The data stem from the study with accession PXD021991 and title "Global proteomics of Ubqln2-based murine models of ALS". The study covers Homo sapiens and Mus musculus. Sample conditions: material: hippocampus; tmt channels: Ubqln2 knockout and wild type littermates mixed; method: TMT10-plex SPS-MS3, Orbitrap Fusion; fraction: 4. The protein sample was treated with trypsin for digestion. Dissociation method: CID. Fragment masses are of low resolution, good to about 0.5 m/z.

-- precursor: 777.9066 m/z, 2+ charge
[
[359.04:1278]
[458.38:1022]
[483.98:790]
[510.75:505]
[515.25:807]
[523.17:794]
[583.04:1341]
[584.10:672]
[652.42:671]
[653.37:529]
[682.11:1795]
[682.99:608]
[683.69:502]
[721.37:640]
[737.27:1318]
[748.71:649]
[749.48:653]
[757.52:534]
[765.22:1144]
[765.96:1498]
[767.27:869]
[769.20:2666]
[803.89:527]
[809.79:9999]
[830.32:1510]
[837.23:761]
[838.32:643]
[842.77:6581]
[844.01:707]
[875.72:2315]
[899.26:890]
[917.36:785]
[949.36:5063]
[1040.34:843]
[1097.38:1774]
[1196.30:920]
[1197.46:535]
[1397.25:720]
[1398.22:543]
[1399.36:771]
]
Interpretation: (tmt)-EVGPC(cam)MEFK(tmt)
Assignment confidence: fairly high, 95%
Formula: C63[13C]8H113N13[15N]2O19S2 | Theoretical neutral mass: 1553.7988 Da | Error: -0.1 ppm | Explained intensity: 15% | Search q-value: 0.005 | Protein match: RNA binding motif protein 6 (Rbm6, S4R1W5) | Residues: 273-281
Labelled peaks: 523.17 [y2 +FK(tmt)], 652.42 [y3 +E], 1040.34 [y6 +PC(cam)M], 1097.38 [y7 +G], 1196.30 [y8 +V], 359.04 [b1 +(tmt)-E], 515.25 [b3 +VG], 765.22 [y4-18], 1197.46 [y8 M+1]